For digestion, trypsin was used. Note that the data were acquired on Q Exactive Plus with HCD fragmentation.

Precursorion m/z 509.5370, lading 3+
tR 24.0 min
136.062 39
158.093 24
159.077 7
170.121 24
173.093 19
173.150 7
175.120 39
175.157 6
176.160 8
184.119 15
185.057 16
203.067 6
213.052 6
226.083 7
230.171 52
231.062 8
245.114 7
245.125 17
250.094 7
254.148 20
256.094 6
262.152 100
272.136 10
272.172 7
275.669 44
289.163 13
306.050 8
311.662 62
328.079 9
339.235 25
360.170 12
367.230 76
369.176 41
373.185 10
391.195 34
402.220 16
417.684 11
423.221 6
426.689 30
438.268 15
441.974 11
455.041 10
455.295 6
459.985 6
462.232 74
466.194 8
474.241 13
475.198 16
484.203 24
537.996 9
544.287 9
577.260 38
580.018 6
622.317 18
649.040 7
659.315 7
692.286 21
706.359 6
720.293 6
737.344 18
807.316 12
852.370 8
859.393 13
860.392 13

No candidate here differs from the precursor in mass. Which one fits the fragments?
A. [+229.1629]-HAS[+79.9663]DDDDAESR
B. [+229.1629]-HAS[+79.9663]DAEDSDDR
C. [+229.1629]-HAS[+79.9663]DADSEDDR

A, sequence [+229.1629]-HAS[+79.9663]DDDDAESR. Matched b and y ion counts: 11 for A, 6 for B and 6 for C.

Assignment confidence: confident
Fragment assignments: y1-NH3 = 158.093, y1 = 175.120, b1^2+ = 184.119, int DD-CO = 203.067, cleaved tag = 230.171, int DD = 231.062, y2-NH3 = 245.125, b3-H3PO4^2+ = 254.148, y2 = 262.152, b4-H3PO4^2+ = 311.662, a1 = 339.235, b1 = 367.230, b5-H3PO4^2+ = 369.176, y3-H2O = 373.185, y3 = 391.195, b6-H3PO4^2+ = 426.689, b2 = 438.268, y4 = 462.232, b7-H3PO4^2+ = 484.203, y5 = 577.260, b4-H3PO4 = 622.317, y6 = 692.286, b4 = 720.293, b5-H3PO4 = 737.344, y7 = 807.316, b6-H3PO4 = 852.370